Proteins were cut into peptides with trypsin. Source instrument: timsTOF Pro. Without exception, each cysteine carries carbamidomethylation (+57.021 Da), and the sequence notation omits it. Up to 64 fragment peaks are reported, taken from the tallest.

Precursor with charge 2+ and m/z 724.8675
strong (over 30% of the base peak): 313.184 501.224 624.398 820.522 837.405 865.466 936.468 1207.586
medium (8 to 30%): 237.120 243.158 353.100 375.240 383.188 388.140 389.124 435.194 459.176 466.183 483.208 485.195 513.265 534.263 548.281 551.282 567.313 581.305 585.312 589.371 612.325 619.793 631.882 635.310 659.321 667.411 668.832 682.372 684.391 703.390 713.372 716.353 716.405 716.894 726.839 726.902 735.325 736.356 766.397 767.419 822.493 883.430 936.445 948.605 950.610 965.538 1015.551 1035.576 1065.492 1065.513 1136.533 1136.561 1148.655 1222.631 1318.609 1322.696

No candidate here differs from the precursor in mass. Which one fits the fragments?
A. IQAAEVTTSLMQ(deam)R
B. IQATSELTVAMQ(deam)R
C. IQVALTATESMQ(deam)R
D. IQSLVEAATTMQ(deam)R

A = IQAAEVTTSLMQ(deam)R.

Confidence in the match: 0.95
Fragment assignments: 837.405 (y7) | 1207.586 (y11) | 313.184 (b3) | 936.468 (y8) | 736.356 (y6) | 612.325 (b6) | 659.321 (y12-H2O 2+) | 513.265 (b5) | 1065.513 (y9) | 635.310 (y5) | 1136.561 (y10) | 435.194 (y3) | 716.353 (precursor-NH3 2+) | 883.430 (b9-H2O) | 1318.609 (y12-NH3) | 713.372 (b7) | 548.281 (y4)